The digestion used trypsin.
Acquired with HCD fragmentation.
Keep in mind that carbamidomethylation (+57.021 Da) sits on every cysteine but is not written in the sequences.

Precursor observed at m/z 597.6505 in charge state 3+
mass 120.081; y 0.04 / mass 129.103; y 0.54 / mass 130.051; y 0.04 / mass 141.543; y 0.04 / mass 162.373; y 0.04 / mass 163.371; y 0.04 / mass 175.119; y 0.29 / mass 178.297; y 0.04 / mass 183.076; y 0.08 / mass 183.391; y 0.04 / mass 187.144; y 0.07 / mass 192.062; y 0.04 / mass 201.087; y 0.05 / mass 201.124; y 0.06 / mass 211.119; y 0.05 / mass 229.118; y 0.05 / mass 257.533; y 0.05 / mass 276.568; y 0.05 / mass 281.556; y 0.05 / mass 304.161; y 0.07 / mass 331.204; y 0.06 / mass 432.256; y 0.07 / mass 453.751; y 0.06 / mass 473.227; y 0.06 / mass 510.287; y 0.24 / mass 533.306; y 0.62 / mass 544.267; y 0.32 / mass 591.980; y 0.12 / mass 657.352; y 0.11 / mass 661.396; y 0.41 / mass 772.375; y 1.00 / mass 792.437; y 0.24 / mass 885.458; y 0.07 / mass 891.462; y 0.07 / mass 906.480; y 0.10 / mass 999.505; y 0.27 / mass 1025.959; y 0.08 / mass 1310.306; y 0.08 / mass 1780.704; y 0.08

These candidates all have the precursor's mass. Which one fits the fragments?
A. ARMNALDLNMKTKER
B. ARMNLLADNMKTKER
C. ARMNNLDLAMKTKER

The peptide is ARMNALDLNMKTKER (A). Ion matches (b and y): 16 for A, 12 for B and 9 for C.

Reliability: 0.99
Assigned peaks:
m/z 175.119: y1
m/z 304.161: y2
m/z 432.256: y3
m/z 533.306: y4
m/z 661.396: y5
m/z 331.204: y5^2
m/z 792.437: y6
m/z 906.480: y7
m/z 453.751: y7^2
m/z 510.287: y8^2
m/z 473.227: b4
m/z 544.267: b5
m/z 657.352: b6
m/z 772.375: b7
m/z 885.458: b8
m/z 999.505: b9
m/z 211.119: b2-17
m/z 591.980: prec-17^3
m/z 201.124: internal-LD-28
m/z 229.118: internal-LD